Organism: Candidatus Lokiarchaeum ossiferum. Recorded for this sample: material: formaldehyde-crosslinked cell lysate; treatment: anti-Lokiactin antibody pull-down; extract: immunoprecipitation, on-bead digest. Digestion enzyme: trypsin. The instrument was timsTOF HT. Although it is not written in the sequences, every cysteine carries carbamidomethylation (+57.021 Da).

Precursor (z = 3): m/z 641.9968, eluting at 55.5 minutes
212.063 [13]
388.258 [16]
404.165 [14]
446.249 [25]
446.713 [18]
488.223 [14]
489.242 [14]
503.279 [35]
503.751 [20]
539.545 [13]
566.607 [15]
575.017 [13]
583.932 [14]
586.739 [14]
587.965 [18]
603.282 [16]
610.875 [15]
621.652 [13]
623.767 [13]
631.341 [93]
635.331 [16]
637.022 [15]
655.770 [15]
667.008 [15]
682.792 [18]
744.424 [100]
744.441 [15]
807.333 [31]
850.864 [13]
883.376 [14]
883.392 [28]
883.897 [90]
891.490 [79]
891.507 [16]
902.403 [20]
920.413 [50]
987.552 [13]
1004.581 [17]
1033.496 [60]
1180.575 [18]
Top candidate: FEYHETILFLQDQLK
Assignment confidence: firm
PTMs: none; Error: -4.8 ppm
Fragment matches: 388.258 (y3) | 404.165 (b6++) | 446.249 (y7++) | 503.279 (y4) | 631.341 (y5) | 744.424 (y6) | 807.333 (b6) | 891.490 (y7) | 902.403 (b7-H2O) | 920.413 (b7) | 987.552 (y8-NH3) | 1004.581 (y8) | 1033.496 (b8) | 1180.575 (b9)